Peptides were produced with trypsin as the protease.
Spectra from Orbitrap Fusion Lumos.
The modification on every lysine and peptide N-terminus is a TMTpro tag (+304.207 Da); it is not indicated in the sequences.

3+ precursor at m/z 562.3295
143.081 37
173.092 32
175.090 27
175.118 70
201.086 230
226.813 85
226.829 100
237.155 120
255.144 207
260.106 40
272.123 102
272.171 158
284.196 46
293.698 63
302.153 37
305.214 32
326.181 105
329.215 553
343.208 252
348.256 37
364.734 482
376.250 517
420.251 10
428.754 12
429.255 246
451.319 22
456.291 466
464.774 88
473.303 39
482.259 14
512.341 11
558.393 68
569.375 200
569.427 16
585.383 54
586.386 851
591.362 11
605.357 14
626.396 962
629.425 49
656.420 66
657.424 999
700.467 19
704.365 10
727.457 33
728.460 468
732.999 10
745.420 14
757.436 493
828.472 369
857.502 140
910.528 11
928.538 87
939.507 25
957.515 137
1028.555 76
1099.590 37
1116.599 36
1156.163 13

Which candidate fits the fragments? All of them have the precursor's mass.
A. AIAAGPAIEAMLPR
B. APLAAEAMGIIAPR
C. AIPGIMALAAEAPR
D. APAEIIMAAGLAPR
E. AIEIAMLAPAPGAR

Candidate B, APLAAEAMGIIAPR.

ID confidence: very high
What each peak is: {"b4": 657.424, "y6": 626.396, "b3": 586.386, "b1": 376.250, "y7": 757.436, "b5": 728.460, "y4": 456.291, "y8": 828.472, "y3": 343.208, "internal AE": 201.086, "y2-NH3": 255.144, "y5": 569.375, "y2": 272.171, "b6": 857.502, "y9": 957.515, "y3-NH3": 326.181, "internal AAE": 272.123, "b7": 928.538, "y10": 1028.555, "y1": 175.118, "a3": 558.393, "a4": 629.425, "internal GII": 284.196, "internal AMG": 260.106, "b2": 473.303, "internal MGI": 302.153, "a1": 348.256, "internal AA": 143.081, "y11": 1099.590, "b9": 1116.599, "internal AE-CO": 173.092, "tag ion": 305.214, "y9-H2O": 939.507, "a5": 700.467, "internal PLAAE": 482.259, "b7-H2O": 910.528}